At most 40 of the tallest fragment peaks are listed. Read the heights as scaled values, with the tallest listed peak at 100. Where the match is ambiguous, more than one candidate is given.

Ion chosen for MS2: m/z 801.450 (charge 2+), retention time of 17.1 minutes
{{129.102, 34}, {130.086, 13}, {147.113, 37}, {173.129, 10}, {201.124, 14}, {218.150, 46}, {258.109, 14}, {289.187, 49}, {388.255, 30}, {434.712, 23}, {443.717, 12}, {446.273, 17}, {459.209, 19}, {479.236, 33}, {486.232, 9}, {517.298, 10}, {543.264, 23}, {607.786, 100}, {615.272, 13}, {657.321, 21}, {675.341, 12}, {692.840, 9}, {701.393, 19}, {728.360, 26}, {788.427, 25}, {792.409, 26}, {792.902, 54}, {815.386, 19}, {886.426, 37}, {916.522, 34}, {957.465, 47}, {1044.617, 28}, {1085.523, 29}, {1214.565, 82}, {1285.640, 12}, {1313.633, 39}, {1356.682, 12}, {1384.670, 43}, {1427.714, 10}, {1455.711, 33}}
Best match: TVEEVKKLNDSLAR - 99%
PTMs: none; Formula: C68H120N20O24; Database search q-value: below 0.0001; Source protein: Uncharacterized protein (Amuc_0793, B2UQ92); Position in protein: 163-176; Residues whose order the peaks leave open: T1-V2, N9-D10, S11-R14
Peaks accounted for:
m/z 173.129: a2
m/z 201.124: b2
m/z 446.273: y4
m/z 459.209: b4
m/z 675.341: y6
m/z 701.393: y12^2
m/z 788.427: y7
m/z 916.522: y8
m/z 1044.617: y9
Likely also present: REAEELSAAQEVAAK, charge 2, m/z 801.41; its peaks: y1 147.113, y2 218.150, y3 289.187, y4 388.255, b4 486.232, y5 517.298, b5 615.272, b6 728.360, b7 815.386, b8 886.426, b9 957.465, b10 1085.523, b11 1214.565, b12 1313.633, b13 1384.670, b14 1455.711

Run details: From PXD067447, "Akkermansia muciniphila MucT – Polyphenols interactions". Sample source (organism): Akkermansia muciniphila ATCC BAA-835. Recorded for this sample: strain: MucT (ATCC BAA-835); material: cells; medium: basal medium; treatment: vehicle control; time: 21 h. Proteins were subjected to digestion with trypsin. Fragment spectra were generated by HCD and measured on Orbitrap Exploris 480.